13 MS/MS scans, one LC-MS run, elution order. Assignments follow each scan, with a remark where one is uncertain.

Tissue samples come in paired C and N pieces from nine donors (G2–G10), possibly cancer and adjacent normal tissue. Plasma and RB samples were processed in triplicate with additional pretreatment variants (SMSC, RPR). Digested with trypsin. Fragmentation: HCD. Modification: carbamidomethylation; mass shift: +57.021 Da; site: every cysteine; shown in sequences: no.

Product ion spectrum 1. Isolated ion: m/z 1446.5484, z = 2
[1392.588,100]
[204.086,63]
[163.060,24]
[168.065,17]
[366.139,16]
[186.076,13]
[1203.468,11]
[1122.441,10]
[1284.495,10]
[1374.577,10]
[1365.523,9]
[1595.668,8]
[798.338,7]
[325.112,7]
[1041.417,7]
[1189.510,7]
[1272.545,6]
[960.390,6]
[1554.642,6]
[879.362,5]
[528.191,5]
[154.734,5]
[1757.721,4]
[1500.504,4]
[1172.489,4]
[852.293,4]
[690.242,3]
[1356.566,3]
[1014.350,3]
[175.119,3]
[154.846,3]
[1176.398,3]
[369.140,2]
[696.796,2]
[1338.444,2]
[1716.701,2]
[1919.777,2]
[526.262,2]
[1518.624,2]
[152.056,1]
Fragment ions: 175.12 y1, 526.26 y4, 369.14 b3-H2O, 168.07 ox HexNAc-2H2O, 186.08 ox HexNAc-H2O, 204.09 ox HexNAc, 366.14 ox HexHexNAc, 528.19 ox Hex2HexNAc, 696.80 Y1 2+, 798.34 Y2 2+, 879.36 Y3 2+, 960.39 Y4 2+, 1041.42 Y5 2+, 1189.51 Y0, 1392.59 Y1, 1595.67 Y2, 1757.72 Y3, 1919.78 Y4
Sequence: EEQYN[+1702.5813]STYR
Certainty: 0.90

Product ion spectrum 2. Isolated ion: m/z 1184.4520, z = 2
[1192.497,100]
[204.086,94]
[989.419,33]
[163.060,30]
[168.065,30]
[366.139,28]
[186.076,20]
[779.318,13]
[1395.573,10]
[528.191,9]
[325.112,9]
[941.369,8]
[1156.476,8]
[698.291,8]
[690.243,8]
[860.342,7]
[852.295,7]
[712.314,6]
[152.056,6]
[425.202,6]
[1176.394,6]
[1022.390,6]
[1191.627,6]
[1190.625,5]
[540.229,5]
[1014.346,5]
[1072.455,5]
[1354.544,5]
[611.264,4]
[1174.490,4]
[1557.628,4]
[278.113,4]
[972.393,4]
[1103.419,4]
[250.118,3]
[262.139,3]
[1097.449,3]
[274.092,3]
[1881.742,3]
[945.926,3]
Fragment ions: 262.14 y2, 425.20 y3, 540.23 y4, 611.26 y5, 712.31 y6, 278.11 b2, 250.12 a2, 168.07 ox HexNAc-2H2O, 186.08 ox HexNAc-H2O, 204.09 ox HexNAc, 366.14 ox HexHexNAc, 528.19 ox Hex2HexNAc, 698.29 Y2 2+, 779.32 Y3 2+, 860.34 Y4 2+, 941.37 Y5 2+, 989.42 Y0, 1192.50 Y1, 1395.57 Y2, 1557.63 Y3, 1881.74 Y5
Sequence: N[+1378.4757]YTADYDK
Certainty: 0.90

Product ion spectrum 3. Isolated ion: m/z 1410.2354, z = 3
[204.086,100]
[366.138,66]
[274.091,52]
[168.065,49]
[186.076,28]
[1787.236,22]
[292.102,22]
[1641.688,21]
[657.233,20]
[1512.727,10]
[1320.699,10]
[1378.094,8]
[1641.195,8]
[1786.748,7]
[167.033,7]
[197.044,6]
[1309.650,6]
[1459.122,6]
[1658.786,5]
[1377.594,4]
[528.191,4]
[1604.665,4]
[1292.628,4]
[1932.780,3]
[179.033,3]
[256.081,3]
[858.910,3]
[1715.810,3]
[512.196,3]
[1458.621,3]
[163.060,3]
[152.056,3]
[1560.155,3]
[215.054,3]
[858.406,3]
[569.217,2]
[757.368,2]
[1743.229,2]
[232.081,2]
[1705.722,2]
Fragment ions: no assignments
Sequence: unidentified

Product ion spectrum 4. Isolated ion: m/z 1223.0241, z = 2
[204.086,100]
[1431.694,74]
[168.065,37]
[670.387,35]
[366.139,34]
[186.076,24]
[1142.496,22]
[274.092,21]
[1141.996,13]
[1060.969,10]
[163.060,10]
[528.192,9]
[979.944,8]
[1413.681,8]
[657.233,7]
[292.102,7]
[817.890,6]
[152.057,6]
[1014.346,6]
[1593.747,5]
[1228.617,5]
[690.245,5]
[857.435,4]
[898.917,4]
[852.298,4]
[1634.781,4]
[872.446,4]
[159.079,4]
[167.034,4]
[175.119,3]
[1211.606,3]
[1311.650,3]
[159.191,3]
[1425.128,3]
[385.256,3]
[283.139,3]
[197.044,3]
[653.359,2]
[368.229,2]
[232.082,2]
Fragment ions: 175.12 y1, 385.26 y3, 670.39 y6, 872.45 y8, 368.23 y3-NH3, 653.36 y6-NH3, 168.07 ox HexNAc-2H2O, 186.08 ox HexNAc-H2O, 204.09 ox HexNAc, 366.14 ox HexHexNAc, 528.19 ox Hex2HexNAc, 817.89 Y2 2+, 898.92 Y3 2+, 979.94 Y4 2+, 1060.97 Y5 2+, 1228.62 Y0, 1431.69 Y1, 1634.78 Y2
Sequence: ENISDPTSPLR carrying about 1216 Da of N-glycan of unsettled composition
Certainty: 0.90

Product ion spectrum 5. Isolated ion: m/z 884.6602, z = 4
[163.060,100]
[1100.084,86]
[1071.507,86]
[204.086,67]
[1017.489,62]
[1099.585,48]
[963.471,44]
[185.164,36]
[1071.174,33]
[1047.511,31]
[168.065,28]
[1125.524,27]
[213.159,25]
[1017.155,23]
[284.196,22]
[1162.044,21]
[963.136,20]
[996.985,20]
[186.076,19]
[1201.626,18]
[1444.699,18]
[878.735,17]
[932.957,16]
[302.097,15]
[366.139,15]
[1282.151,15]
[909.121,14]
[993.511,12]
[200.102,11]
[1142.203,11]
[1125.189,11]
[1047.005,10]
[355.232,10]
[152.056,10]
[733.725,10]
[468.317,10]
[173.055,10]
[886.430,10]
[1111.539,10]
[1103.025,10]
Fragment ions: no assignments
Sequence: unidentified

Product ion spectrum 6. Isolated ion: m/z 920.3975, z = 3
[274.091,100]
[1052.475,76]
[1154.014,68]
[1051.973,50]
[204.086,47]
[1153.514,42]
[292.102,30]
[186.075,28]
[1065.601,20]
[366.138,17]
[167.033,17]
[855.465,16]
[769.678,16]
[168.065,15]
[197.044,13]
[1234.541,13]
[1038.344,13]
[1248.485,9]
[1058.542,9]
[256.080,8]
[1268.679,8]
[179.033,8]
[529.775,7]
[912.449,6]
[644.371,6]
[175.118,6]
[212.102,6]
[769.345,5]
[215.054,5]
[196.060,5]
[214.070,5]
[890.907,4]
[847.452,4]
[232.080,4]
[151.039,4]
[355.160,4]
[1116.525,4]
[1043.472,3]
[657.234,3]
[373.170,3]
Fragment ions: no assignments
Sequence: no confident match

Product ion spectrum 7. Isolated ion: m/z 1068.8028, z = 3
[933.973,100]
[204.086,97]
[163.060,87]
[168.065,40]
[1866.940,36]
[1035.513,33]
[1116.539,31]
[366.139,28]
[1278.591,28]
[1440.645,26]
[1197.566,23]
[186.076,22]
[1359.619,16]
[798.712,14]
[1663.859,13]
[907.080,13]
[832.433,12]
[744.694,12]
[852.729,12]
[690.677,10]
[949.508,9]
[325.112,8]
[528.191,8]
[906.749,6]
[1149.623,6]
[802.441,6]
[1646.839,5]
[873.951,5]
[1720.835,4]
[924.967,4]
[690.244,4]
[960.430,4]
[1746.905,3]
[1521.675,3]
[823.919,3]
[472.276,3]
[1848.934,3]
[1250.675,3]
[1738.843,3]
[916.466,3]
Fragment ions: 472.28 y4, 802.44 y7, 949.51 y8, 1149.62 y10, 1250.68 y11, 168.07 ox HexNAc-2H2O, 186.08 ox HexNAc-H2O, 204.09 ox HexNAc, 366.14 ox HexHexNAc, 528.19 ox Hex2HexNAc, 690.68 Y2 3+, 744.69 Y3 3+, 798.71 Y4 3+, 832.43 Y0 2+, 852.73 Y5 3+, 933.97 Y1 2+, 1035.51 Y2 2+, 1116.54 Y3 2+, 1197.57 Y4 2+, 1278.59 Y5 2+, 1663.86 Y0, 1866.94 Y1
Sequence: GELN[+1540.5285]TSIFSSRPIDK
Certainty: 0.90

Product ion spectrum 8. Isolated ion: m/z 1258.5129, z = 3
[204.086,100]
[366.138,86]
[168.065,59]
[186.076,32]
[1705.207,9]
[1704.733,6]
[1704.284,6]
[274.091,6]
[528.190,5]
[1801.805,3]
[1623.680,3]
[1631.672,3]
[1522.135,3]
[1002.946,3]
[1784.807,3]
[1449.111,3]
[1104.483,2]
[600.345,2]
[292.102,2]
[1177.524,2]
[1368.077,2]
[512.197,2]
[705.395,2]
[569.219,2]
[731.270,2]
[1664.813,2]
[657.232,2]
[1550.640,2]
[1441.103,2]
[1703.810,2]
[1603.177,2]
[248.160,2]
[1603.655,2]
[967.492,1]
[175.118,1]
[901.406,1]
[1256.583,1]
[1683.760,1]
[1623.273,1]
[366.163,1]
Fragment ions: 248.16 y2, 705.40 y6, 967.49 y8, 1256.58 y11, 1683.76 y15-NH3, 168.07 ox HexNAc-2H2O, 186.08 ox HexNAc-H2O, 204.09 ox HexNAc, 366.14 ox HexHexNAc, 512.20 ox HexHexNAcFuc, 528.19 ox Hex2HexNAc, 901.41 Y0 2+, 1002.95 Y1 2+, 1104.48 Y2 2+, 1177.52 Y2+Fuc 2+, 1801.81 Y0
Sequence: TAVNCSSDFDACLITK plus an N-glycan near 1972 Da; its composition is open
Certainty: 0.90

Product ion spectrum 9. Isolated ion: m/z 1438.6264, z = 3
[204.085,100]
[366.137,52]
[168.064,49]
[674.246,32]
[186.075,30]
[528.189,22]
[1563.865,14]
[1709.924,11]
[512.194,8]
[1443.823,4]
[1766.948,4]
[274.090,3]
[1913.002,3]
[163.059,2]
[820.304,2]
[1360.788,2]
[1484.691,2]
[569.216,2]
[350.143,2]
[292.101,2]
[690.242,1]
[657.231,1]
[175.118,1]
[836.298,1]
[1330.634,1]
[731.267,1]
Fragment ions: no assignments
Sequence: not identified

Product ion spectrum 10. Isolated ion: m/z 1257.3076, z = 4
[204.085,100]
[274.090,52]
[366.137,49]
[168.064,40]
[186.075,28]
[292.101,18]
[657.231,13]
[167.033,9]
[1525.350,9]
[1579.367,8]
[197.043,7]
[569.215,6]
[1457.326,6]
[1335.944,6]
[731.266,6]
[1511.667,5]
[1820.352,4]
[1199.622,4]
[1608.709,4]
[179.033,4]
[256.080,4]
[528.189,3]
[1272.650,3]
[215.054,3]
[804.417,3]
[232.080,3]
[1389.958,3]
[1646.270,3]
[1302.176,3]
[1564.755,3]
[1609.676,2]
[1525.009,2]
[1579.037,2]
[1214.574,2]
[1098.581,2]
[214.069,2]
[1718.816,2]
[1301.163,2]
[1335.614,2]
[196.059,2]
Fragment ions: no assignments
Sequence: no confident match

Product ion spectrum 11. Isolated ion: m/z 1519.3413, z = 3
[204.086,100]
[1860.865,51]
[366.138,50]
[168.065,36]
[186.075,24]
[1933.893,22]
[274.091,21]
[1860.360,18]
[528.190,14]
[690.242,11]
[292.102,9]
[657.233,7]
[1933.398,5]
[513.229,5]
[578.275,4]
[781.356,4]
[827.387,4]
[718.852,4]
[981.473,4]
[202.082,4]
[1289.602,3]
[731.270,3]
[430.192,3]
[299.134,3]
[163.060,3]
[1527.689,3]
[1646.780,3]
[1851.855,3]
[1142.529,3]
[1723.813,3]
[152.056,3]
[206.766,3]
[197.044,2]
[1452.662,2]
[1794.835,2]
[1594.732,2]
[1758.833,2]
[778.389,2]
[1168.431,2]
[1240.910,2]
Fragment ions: 578.28 y5, 778.39 y7, 1723.81 y16, 1794.84 y17, 202.08 b2, 430.19 b4, 827.39 b8, 1142.53 b11, 1289.60 b12, 1452.66 b13, 1594.73 b15, 168.07 ox HexNAc-2H2O, 186.08 ox HexNAc-H2O, 204.09 ox HexNAc, 366.14 ox HexHexNAc, 528.19 ox Hex2HexNAc, 1758.83 Y0 2+, 1860.36 Y1 2+, 1933.40 Y1+Fuc 2+, 299.13 int. PSN, 513.23 int. PSNVD, 1860.87 Y1 2+ isotope, 1933.89 Y1+Fuc 2+ isotope
Sequence: SNLDPSNVDSLFYAAQASQALSGCEISISNETK carrying about 1038 Da of N-glycan of unsettled composition, taking the precursor as the M+1 isotope peak
Certainty: 0.90

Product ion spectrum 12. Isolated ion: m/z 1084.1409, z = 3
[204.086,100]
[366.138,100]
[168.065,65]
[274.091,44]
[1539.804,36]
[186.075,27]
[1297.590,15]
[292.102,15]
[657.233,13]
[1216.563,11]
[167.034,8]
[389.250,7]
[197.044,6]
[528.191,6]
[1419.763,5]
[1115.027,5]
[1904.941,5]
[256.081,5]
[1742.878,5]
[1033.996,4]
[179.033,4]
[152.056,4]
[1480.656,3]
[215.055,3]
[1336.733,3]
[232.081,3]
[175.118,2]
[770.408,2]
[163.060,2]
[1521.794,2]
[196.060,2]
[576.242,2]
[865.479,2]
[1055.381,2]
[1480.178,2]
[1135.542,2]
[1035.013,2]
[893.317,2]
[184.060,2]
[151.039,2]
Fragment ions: 175.12 y1, 389.25 y3, 865.48 y7, 168.07 ox HexNAc-2H2O, 186.08 ox HexNAc-H2O, 204.09 ox HexNAc, 274.09 ox NeuAc-H2O, 292.10 ox NeuAc, 366.14 ox HexHexNAc, 528.19 ox Hex2HexNAc, 657.23 ox HexHexNAcNeuAc, 770.41 Y1 2+, 1034.00 Y4 2+, 1115.03 Y5 2+, 1336.73 Y0, 1539.80 Y1, 1742.88 Y2, 1904.94 Y3
Sequence: LMN[+1913.6770]LTFLDLTR
Certainty: 0.90

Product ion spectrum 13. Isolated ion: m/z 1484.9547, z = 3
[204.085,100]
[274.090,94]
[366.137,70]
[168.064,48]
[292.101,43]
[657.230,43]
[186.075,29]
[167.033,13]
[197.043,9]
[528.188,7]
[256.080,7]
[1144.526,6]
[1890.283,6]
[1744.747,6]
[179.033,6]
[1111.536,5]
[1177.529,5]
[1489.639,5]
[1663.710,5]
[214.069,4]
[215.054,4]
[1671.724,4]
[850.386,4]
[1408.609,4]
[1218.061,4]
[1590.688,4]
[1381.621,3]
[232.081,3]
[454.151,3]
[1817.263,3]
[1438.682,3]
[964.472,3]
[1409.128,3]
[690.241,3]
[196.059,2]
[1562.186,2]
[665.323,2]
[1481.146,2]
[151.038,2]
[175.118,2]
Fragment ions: no assignments
Sequence: no reliable match